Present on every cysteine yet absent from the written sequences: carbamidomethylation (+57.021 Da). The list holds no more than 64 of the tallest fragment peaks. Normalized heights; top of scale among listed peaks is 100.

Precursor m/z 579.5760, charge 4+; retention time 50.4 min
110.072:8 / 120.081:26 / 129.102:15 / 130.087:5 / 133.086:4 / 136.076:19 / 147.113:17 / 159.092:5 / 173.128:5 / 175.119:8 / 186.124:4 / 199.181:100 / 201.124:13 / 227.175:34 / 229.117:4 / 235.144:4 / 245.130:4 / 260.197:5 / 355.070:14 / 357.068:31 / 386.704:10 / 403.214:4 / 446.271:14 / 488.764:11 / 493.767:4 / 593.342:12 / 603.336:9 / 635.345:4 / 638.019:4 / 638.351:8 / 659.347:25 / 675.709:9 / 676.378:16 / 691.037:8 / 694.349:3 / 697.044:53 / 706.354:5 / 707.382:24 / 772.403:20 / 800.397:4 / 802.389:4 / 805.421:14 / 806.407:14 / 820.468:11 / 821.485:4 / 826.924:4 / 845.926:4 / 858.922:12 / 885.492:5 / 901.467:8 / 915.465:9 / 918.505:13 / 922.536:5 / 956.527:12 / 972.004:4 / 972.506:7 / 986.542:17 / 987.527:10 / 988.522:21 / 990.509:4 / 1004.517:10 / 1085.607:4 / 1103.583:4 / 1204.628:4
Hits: {"LIISELRNQYVTLHDM[Oxidation]ILK": 0.99}
Modifications: oxidation on M16
Precursor mass error: +1.3 ppm
Share of listed intensity explained: 55%
Backbone bonds with an ion: 10 of 18
Source protein: Proteasome activator complex subunit 3 (PSME3, P61289)
Protein positions: 219-237
Organism: Homo sapiens
Order not shown by the fragments: S4-Y10, D15-M16
Annotation:
y1: 147.113
y2: 260.197
y5: 635.345
y6: 772.403
y6^2: 386.704
y7: 885.492
y8: 986.542
y8^2: 493.767
y9: 1085.607
y16^2: 988.522
y16^3: 659.347
y17^3: 697.044
b2: 227.175
b16^2: 972.004
y1-H2O: 129.102
y1-NH3: 130.087
y7-CH4SO: 821.485
b8-NH3: 922.536
b12-NH3^2: 707.382
a2: 199.181
internal IS-CO: 173.128
internal IS: 201.124
H immonium: 110.072
Y immonium: 136.076
b16^2 M+1: 972.506

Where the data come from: Derived from Homo sapiens. The protease here was trypsin. For these spectra the fragmentation method was HCD.